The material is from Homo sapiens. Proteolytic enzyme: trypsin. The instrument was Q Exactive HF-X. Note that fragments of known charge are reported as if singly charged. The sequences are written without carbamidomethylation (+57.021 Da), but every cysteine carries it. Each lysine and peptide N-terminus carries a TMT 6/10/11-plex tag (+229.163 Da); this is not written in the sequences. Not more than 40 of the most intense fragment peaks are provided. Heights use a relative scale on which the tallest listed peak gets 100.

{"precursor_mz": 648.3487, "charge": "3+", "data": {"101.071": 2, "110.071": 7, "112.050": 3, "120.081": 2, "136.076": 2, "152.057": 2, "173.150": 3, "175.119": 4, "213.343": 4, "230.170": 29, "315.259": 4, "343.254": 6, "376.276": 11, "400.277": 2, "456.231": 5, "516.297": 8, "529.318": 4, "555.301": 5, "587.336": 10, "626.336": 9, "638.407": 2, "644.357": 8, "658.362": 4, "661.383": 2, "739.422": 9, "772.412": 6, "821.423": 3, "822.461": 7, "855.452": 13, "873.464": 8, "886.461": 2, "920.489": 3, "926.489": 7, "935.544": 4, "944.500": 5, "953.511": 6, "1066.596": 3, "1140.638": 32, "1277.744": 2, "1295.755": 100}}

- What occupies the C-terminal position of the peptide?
  It is arginine (R).

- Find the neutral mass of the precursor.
  It comes to 1942.024 Da, via (m/z − 1.00728) × 3.

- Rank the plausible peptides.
  1) ASQAGQTALM(ox)LAVSHGR (near certain)

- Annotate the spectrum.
  imm Q = 101.071, imm H = 110.071, y1+ = 175.119, cleaved tag = 230.170, y4+ = 456.231, b3+ = 516.297, y5+ = 555.301, b4+ = 587.336, y6+ = 626.336, b5+ = 644.357, y7+ = 739.422, b6+ = 772.412, y8-CH4SO+ = 822.461, b7-H2O+ = 855.452, b7+ = 873.464, y8+ = 886.461, b8-H2O+ = 926.489, y9-CH4SO+ = 935.544, b8+ = 944.500

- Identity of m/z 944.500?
  The m/z 944.500 peak is b8+, meaning the first 8 residues (ASQAGQTA), charge 1+.

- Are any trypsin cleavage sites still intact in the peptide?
  Zero.